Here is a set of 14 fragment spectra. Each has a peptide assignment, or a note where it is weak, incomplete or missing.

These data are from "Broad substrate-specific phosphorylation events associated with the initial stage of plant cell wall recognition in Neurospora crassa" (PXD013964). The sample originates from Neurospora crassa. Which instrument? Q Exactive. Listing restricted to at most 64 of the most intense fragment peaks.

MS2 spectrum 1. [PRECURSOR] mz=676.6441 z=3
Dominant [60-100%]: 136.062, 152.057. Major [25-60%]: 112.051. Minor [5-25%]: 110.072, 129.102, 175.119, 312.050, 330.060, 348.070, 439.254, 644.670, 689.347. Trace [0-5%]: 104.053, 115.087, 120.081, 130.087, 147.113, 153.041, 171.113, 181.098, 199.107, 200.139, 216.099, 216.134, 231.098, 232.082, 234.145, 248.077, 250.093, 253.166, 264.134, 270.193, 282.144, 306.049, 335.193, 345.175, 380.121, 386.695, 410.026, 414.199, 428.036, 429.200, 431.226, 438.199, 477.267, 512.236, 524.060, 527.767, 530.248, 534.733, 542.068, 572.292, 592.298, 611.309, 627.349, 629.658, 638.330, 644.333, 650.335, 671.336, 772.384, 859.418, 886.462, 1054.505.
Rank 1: unidentified

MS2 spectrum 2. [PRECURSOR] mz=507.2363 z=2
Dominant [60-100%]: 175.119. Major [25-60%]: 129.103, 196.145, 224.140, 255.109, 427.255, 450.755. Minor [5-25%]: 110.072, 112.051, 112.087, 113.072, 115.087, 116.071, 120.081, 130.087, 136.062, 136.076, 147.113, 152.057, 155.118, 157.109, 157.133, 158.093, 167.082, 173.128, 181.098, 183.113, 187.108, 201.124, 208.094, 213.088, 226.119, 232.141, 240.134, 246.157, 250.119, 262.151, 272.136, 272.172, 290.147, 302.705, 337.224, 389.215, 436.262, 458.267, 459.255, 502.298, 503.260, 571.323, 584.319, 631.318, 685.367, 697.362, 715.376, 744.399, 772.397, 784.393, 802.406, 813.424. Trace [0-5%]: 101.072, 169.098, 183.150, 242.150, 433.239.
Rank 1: LSGSS[+79.9663]LVDR [0.75]; else LSGS[+79.9663]SLVDR [0.20]
Same sequence; the site is what is uncertain.
Marked peaks for the leading candidate: {"112.087": "R-NH3 immonium", "157.109": "y1-H2O", "158.093": "y1-NH3", "173.128": "a2", "175.119": "y1", "183.113": "b2-H2O", "201.124": "b2", "240.134": "b3-H2O", "272.136": "y2-H2O", "290.147": "y2", "389.215": "y3", "502.298": "y4", "571.323": "y5-H3PO4", "715.376": "y7-H3PO4", "802.406": "y8-H3PO4"}

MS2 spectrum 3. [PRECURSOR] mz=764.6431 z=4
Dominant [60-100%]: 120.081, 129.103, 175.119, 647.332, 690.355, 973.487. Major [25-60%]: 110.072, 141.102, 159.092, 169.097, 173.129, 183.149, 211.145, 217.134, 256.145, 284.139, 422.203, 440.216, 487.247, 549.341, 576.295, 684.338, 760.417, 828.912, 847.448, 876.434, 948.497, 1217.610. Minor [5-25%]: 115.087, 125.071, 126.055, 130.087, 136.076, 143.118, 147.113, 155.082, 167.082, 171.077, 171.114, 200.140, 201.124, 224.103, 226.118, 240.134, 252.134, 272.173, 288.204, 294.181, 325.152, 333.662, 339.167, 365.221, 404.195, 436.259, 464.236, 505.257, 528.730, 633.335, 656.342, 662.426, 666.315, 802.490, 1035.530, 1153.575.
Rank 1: none found

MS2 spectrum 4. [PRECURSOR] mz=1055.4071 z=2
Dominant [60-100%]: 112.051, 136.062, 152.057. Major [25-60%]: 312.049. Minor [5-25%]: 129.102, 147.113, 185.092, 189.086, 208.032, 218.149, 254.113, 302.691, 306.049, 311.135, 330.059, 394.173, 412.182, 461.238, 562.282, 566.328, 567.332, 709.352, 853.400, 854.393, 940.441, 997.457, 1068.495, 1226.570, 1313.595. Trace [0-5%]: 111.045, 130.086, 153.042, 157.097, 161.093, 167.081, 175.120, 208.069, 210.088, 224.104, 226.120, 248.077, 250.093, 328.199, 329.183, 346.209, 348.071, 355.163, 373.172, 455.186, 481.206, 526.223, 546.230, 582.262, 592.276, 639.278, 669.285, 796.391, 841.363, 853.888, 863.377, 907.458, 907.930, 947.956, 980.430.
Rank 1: no reliable match

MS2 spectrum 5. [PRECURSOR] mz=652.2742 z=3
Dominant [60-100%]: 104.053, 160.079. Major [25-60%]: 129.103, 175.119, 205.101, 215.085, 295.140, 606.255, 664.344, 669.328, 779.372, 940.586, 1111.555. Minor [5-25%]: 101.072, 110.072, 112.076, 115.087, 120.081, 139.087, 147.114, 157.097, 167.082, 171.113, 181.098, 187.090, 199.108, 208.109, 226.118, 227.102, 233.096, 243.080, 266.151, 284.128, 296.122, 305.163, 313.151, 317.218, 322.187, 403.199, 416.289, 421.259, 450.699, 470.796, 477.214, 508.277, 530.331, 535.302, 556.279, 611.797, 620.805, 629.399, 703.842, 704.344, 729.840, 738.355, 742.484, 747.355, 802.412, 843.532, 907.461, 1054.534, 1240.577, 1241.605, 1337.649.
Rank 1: MTMSS[+79.9663]PEGFKDENVFR [0.95]
Modified residues: phosphorylation on S5 | Precursor mass error: +0.3 ppm | Intensity explained: 55% | Order taken from the database: M1-T2, M3-S5
Marked peaks: {"104.053": "M immonium", "120.081": "F immonium", "175.119": "y1", "199.108": "internal PE-CO", "205.101": "a2", "215.085": "b2-H2O", "227.102": "internal PE", "233.096": "b2", "284.128": "internal PEG", "305.163": "y2-NH3", "322.187": "y2", "421.259": "y3", "535.302": "y4", "556.279": "y9²⁺", "611.797": "y10-H2O²⁺", "620.805": "y10²⁺", "664.344": "y5", "669.328": "y11²⁺", "703.842": "y12-H3PO4²⁺", "704.344": "y12-H3PO4²⁺+i", "747.355": "y13-H3PO4²⁺", "779.372": "y6", "907.461": "y7", "1054.534": "y8", "1111.555": "y9", "1240.577": "y10", "1337.649": "y11"}

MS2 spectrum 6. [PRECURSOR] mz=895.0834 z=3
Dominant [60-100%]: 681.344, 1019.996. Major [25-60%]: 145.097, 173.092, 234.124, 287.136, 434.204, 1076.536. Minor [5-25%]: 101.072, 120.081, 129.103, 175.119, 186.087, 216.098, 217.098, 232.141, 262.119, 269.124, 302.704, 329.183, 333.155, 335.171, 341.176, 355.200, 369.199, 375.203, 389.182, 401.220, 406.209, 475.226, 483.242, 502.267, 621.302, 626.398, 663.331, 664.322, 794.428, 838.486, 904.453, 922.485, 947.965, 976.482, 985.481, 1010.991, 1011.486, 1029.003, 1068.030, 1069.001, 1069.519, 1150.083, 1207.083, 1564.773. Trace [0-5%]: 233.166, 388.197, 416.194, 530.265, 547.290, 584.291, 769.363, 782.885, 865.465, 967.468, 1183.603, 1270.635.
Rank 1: TANFLSGSSRPQS[+79.9663]SGGFGAIPTNHGR [0.75]; else TANFLSGSSRPQSS[+79.9663]GGFGAIPTNHGR [0.15]; else TANFLSGSS[+79.9663]RPQSSGGFGAIPTNHGR [0.10]
Same sequence; the site is what is uncertain.
Marked peaks for the leading candidate: {"101.072": "Q immonium", "120.081": "F immonium", "145.097": "a2", "173.092": "b2", "175.119": "y1", "186.087": "internal AN", "216.098": "internal TN", "232.141": "y2", "234.124": "internal NF-CO", "262.119": "internal NF", "269.124": "b3-H2O", "287.136": "b3", "333.155": "internal ANF", "341.176": "y6²⁺", "369.199": "y3", "375.203": "internal NFL", "388.197": "internal GSSR", "406.209": "a4", "416.194": "b4-H2O", "434.204": "b4", "483.242": "y4", "530.265": "b5-NH3", "547.290": "b5", "584.291": "y5", "663.331": "y6-H2O", "664.322": "y6-NH3", "681.344": "y6", "782.885": "y16-H3PO4²⁺", "794.428": "y7", "865.465": "y8", "922.485": "y9", "947.965": "y19-H3PO4²⁺", "976.482": "y20-H3PO4²⁺", "1019.996": "y21-H3PO4²⁺", "1076.536": "y22-H3PO4²⁺", "1150.083": "y23-H3PO4²⁺", "1183.603": "y12", "1207.083": "y24-H3PO4²⁺", "1270.635": "y13", "1564.773": "y16-H3PO4"}

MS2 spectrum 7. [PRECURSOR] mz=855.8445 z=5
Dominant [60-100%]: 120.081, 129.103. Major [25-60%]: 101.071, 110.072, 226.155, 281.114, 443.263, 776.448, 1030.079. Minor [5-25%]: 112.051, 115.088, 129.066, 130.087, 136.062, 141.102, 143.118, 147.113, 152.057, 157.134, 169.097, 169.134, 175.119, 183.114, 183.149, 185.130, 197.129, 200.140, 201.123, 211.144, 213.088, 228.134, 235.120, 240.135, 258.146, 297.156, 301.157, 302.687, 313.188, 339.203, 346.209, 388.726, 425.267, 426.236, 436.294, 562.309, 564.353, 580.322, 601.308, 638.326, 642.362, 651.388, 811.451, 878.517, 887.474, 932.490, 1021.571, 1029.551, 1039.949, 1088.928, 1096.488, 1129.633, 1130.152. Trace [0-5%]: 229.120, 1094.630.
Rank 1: unassigned

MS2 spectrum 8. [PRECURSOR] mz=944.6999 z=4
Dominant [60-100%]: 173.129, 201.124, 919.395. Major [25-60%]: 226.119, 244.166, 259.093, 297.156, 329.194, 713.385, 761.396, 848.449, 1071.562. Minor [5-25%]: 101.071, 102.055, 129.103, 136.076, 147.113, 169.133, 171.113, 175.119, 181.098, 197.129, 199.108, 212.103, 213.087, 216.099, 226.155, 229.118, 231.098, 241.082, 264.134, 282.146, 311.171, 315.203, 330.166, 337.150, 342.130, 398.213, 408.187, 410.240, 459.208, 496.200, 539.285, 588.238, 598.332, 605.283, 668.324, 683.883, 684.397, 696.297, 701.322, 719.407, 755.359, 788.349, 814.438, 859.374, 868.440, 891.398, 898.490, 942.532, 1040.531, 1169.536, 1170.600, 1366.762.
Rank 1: not identified

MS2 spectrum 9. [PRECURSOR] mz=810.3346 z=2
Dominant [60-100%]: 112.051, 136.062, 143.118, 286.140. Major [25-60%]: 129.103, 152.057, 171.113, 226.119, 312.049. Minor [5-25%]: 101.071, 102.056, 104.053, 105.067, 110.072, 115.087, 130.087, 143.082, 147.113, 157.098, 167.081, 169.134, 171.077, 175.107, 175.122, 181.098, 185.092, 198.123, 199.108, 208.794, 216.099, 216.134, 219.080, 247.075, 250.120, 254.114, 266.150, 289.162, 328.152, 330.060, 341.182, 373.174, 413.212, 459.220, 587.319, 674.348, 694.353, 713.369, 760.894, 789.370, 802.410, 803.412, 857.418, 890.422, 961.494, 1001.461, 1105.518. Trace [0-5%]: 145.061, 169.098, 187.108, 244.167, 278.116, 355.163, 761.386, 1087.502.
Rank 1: GLDMSQTDSKAS[+79.9663]GSGV [0.55]; else GLDMSQTDSKASGS[+79.9663]GV [0.35]; else GLDMSQTDS[+79.9663]KASGSGV [0.05]
Same sequence; the site is what is uncertain.
Marked peaks for the leading candidate: {"101.071": "Q immonium", "104.053": "M immonium", "143.118": "a2", "157.098": "y2-H2O", "171.113": "b2", "175.107": "y2", "286.140": "b3", "459.220": "y6-H3PO4", "587.319": "y7-H3PO4", "674.348": "y8-H3PO4", "789.370": "y9-H3PO4", "890.422": "y10-H3PO4", "1105.518": "y12-H3PO4"}

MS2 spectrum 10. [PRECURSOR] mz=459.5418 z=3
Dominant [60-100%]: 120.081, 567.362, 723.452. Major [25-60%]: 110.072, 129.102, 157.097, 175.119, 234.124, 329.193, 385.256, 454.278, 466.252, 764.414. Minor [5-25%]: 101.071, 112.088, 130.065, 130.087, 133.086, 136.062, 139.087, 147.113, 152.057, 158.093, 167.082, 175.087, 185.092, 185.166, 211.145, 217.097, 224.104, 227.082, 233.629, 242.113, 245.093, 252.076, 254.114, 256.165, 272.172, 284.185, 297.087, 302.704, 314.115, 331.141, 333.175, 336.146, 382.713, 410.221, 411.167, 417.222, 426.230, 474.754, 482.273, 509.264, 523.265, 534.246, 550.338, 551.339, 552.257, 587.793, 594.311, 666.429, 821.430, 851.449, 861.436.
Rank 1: NFS[+79.9663]PSGLQHGPR [0.99]
Modified residues: phosphorylation on S3 | Precursor mass error: +0.1 ppm | Intensity explained: 43% | Order taken from the database: N1-S3, G6-L7
Marked peaks: {"101.071": "Q immonium", "110.072": "H immonium", "112.088": "R-NH3 immonium", "120.081": "F immonium", "158.093": "y1-NH3", "175.119": "y1", "224.104": "internal PSG-H2O", "233.629": "y4²⁺", "234.124": "a2", "242.113": "internal PSG", "245.093": "b2-NH3", "272.172": "y2", "329.193": "y3", "331.141": "b3-H3PO4", "382.713": "y7²⁺", "417.222": "y8-H2O²⁺", "426.230": "y8²⁺", "466.252": "y4", "474.754": "y9²⁺", "509.264": "y10-H3PO4²⁺", "594.311": "y5", "764.414": "y7", "851.449": "y8"}

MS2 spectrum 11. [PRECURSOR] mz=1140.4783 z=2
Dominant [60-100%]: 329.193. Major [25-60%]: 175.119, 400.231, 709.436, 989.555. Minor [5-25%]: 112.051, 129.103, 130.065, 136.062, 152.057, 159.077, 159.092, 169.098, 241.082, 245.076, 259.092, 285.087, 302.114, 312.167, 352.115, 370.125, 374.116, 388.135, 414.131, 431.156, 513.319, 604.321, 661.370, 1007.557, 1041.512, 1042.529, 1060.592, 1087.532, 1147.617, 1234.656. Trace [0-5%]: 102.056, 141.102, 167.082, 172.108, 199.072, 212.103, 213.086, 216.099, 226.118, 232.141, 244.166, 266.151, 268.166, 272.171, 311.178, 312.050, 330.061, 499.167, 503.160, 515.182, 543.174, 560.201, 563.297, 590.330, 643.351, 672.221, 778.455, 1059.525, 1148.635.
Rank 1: not identified

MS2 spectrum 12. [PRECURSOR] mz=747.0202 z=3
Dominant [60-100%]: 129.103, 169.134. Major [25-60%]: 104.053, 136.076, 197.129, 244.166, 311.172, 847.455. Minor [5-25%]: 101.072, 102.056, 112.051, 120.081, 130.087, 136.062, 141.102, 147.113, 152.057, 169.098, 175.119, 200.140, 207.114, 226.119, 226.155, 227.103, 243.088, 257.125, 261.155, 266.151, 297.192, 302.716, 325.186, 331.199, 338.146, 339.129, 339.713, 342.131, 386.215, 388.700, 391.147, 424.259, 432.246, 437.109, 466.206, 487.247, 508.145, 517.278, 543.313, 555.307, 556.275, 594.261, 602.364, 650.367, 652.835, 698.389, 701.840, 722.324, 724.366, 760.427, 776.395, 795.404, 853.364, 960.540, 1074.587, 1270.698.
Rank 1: no reliable match

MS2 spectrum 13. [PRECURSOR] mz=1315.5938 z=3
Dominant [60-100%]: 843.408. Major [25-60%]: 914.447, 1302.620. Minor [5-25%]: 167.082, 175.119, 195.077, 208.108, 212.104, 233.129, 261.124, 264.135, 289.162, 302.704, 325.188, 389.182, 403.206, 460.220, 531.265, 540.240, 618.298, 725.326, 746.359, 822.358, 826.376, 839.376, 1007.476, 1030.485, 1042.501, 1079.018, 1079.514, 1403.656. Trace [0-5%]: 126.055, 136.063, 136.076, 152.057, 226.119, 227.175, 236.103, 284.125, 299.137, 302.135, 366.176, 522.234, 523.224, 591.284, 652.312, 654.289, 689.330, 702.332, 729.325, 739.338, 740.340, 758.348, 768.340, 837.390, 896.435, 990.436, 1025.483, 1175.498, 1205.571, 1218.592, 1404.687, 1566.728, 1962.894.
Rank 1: unknown

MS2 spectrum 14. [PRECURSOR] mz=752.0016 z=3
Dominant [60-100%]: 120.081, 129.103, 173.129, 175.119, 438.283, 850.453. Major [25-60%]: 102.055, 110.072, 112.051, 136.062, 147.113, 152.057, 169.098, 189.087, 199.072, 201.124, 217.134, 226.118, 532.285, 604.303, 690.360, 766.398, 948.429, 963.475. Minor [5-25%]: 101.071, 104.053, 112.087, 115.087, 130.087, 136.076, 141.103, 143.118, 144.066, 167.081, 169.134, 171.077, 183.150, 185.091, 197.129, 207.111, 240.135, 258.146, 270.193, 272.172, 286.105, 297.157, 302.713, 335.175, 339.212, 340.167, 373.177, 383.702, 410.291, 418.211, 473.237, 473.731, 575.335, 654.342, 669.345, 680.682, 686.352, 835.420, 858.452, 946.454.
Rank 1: not identified